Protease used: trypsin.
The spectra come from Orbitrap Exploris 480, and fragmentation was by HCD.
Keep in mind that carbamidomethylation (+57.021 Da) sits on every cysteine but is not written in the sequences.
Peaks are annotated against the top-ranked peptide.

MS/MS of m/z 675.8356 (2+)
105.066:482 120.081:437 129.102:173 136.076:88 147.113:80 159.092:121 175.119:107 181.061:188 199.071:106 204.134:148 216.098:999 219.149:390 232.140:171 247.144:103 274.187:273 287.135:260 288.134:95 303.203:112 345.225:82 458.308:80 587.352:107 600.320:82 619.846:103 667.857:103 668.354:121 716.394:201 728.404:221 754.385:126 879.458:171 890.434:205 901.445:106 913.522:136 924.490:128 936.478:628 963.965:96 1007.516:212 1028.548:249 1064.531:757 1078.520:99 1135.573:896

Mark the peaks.
imm(Y) at 136.076 | y1 at 175.119 | b2-NH3 at 199.071 | b2 at 216.098 | y2 at 232.140 | b3 at 287.135 | y3 at 345.225 | y4 at 458.308 | y5 at 587.352 | y6 at 716.394 | y7 at 879.458 | y8 at 936.478 | y9 at 1007.516 | y10 at 1064.531 | y11 at 1135.573

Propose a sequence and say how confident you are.
SQAGAGYEELLGR (prob. 99%)

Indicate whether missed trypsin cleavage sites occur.
Missed sites: 0.

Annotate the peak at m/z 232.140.
Ion y2 is the peak at m/z 232.140: the last 2 residues (GR), charge 1+.

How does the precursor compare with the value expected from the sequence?
m/z calculated: 675.8360. Resulting error: -0.7 ppm.

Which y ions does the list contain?
y1, y2, y3, y4, y5, y6, y7, y8, y9, y10 and y11.